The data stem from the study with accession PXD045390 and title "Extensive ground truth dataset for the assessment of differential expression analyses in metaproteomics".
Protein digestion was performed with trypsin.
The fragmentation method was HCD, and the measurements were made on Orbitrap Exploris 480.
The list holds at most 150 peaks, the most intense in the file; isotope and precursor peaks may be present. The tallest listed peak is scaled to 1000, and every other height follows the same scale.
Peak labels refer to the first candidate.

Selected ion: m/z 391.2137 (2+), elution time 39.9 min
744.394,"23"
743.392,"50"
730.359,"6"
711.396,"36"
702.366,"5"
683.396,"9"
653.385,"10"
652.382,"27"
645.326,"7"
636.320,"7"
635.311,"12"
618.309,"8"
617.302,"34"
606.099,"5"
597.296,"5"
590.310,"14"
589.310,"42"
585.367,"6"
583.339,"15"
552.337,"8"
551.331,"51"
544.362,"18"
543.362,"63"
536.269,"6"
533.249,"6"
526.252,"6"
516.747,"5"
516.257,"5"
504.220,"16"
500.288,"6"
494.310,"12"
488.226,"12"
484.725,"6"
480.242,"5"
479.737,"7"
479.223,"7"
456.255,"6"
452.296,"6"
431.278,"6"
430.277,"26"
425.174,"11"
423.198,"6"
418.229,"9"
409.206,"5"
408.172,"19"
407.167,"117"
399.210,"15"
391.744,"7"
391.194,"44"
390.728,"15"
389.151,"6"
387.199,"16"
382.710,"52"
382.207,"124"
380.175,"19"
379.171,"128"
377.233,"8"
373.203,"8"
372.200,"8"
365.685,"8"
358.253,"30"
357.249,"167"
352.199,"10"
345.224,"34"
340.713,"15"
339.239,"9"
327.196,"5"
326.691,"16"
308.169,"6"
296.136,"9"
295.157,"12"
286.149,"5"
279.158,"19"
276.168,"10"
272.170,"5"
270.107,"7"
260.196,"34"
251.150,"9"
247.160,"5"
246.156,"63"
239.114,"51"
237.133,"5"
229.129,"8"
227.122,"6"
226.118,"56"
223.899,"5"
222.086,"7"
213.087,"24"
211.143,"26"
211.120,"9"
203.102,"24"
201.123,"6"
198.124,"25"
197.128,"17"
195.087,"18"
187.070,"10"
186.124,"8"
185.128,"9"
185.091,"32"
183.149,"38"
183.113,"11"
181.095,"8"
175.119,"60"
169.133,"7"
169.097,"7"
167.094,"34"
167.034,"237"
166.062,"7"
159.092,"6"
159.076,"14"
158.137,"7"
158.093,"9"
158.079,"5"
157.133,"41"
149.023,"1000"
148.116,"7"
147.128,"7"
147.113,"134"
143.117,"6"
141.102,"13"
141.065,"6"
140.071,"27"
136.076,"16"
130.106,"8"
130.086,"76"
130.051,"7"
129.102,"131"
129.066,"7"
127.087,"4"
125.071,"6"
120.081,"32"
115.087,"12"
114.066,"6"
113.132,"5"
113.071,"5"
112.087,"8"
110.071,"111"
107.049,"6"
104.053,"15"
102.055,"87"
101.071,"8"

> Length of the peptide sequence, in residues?
Its length is 7 residues.

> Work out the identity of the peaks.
{"102.055": "a1+", "110.071": "immonium H", "129.102": "y1-H2O+", "130.086": "y1-NH3+", "130.106": "y1-H2O+ iso1", "147.113": "y1+", "148.116": "y1+ iso1", "203.102": "a2+", "213.087": "b2-H2O+", "260.196": "y2+", "270.107": "b3-H2O+", "276.168": "y5++", "296.136": "int(TGH)", "326.691": "y6++", "327.196": "y6++ iso1", "339.239": "y3-H2O+", "357.249": "y3+", "358.253": "y3+ iso1", "382.207": "precursor-H2O++", "382.710": "precursor-H2O++ iso1", "407.167": "b4-H2O+", "408.172": "b4-H2O+ iso1", "425.174": "b4+", "494.310": "y4+", "504.220": "b5-H2O+", "551.331": "y5+", "552.337": "y5+ iso1", "617.302": "b6-H2O+", "618.309": "b6-H2O+ iso1", "635.311": "b6+", "636.320": "b6+ iso1", "652.382": "y6+", "653.385": "y6+ iso1"}

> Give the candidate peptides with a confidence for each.
1) ETGHPLK 0.99

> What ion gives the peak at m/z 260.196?
Peak at m/z 260.196, assigned y2+: the last 2 residues (LK), charge 1+.

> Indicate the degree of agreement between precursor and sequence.
The deviation from the calculated m/z of 391.2138 is -0.2 ppm.

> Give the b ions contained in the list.
b4 and b6.